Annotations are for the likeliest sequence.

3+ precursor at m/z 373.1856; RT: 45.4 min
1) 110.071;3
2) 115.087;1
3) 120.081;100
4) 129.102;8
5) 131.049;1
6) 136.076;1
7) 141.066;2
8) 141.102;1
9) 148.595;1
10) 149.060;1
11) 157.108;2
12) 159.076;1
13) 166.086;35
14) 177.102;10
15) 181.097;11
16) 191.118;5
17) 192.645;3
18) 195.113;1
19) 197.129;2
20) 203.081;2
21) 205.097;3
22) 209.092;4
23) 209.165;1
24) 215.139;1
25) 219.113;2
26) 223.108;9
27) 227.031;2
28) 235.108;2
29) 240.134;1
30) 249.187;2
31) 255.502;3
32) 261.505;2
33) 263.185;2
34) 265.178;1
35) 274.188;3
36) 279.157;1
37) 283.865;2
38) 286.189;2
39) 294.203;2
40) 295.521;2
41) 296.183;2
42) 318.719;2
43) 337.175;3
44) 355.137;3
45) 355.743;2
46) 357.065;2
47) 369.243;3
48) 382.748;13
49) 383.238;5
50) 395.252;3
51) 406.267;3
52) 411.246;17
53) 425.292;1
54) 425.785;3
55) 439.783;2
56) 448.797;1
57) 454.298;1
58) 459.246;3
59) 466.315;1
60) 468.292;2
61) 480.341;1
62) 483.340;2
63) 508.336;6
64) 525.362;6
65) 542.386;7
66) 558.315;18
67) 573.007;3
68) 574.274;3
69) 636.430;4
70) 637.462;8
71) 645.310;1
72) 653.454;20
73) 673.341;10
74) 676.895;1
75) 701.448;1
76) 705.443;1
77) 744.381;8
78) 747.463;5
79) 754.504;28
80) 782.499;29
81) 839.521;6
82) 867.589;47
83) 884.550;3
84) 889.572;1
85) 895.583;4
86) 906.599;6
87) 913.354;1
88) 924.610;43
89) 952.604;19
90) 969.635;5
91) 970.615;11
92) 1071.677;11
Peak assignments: 274.19 -> y2; 411.25 -> y3; 558.32 -> y4; 673.34 -> y5; 337.18 -> y5++; 744.38 -> y6; 209.09 -> b2-H2O; 110.07 -> immonium H; 120.08 -> immonium F
Call: EPFADFHRV
Certainty: high, 99%
Formula: C52H72N14O14 | Error: -0.2 ppm | Backbone bonds with an ion: 5 of 8 | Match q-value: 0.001 | From protein: Sortilin-related receptor (SORL1, Q92673) | Residues: 409-417 | Protein's organism: Homo sapiens | Observed mass: 1116.535 Da | Order taken from the database: E1-F3, R8-V9
Further peaks fit a co-eluting peptide: RRVLKELGF (3+, m/z 373.23): 166.09 -> y1; 223.11 -> y2; 525.36 -> b4; 653.45 -> b5; 782.50 -> b6; 895.58 -> b7; 952.60 -> b8

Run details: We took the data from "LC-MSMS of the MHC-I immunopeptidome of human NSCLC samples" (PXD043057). This sample is of Homo sapiens origin. Sample details: material: lung tumor tissue; clinical group: non-small cell lung carcinoma; extract: MHC class I immunoprecipitation (W6/32), eluted peptides. The analysis was done without digesting the sample with a protease. The peptides were measured on orbitrap.